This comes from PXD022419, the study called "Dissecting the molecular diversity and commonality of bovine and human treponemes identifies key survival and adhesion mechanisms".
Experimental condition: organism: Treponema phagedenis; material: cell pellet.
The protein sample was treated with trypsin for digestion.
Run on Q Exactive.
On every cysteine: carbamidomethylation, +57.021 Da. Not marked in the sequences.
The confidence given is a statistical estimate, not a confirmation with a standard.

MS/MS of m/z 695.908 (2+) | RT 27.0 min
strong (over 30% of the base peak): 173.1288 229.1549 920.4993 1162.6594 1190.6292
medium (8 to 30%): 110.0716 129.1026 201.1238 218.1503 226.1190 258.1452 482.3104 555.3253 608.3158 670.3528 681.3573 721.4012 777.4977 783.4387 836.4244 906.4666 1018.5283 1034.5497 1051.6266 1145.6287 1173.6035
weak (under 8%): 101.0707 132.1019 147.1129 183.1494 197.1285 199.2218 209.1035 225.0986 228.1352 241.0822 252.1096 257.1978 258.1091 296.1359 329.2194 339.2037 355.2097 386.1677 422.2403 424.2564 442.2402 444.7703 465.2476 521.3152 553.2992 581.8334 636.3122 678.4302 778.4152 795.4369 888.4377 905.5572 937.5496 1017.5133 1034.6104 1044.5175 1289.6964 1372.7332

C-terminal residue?
Leucine or isoleucine (L/I)

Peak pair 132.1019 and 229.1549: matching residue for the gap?
gap=97.0530; residue=proline (P); residue mass=97.0528

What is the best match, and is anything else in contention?
KKPQPVVQEQPI, probability 99%

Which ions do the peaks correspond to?
immonium Q = 101.0707, y1 = 132.1019, y2 = 229.1549, b2 = 257.1978, y3-H2O = 339.2037, internal QEQ = 386.1677, internal PQPV = 422.2403, internal QPVV = 424.2564, b8-NH3 2+ = 444.7703, b4 = 482.3104, internal PVVQE = 553.2992, b10 2+ = 581.8334, b6 = 678.4302, internal PVVQEQ = 681.3573, b7 = 777.4977, b8 = 905.5572, b10-NH3 = 1145.6287, b10 = 1162.6594